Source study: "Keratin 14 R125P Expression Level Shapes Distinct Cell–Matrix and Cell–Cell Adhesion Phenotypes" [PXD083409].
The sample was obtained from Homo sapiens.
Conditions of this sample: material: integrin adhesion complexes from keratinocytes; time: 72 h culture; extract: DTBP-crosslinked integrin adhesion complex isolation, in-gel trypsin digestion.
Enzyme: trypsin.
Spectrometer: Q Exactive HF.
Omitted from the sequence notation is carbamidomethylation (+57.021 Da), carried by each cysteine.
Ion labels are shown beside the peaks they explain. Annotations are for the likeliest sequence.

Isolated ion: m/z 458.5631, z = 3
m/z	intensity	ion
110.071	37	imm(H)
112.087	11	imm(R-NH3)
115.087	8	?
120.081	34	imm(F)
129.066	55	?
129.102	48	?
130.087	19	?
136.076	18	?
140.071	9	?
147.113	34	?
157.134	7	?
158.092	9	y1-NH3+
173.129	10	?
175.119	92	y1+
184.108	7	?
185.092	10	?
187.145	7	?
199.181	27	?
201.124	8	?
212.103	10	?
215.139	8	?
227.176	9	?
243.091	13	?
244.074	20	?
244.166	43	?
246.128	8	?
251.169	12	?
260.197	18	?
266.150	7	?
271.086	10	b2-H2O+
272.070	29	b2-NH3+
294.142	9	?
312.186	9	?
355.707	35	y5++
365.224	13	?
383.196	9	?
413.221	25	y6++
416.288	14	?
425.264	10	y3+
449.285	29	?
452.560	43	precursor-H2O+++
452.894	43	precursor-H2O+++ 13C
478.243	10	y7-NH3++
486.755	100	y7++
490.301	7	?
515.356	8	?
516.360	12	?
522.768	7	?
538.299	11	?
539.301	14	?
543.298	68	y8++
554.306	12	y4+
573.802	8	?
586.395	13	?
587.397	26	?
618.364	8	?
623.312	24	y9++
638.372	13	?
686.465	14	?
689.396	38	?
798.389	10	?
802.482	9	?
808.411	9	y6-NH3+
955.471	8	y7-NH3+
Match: QCIFDRELHR 99%
PTMs: only the fixed ones
Molecular formula: C58H92N20O17S
Calculated mass: 1372.6670 Da
Error: +0.3 ppm
Bond coverage: 8 of 9
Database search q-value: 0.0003
Protein match: Laminin subunit gamma-2 (LAMC2, Q13753)
Position in protein: 36-45
Taxon: Homo sapiens
Observed mass: 1372.667 Da
Stretches of unproven order: L8-H9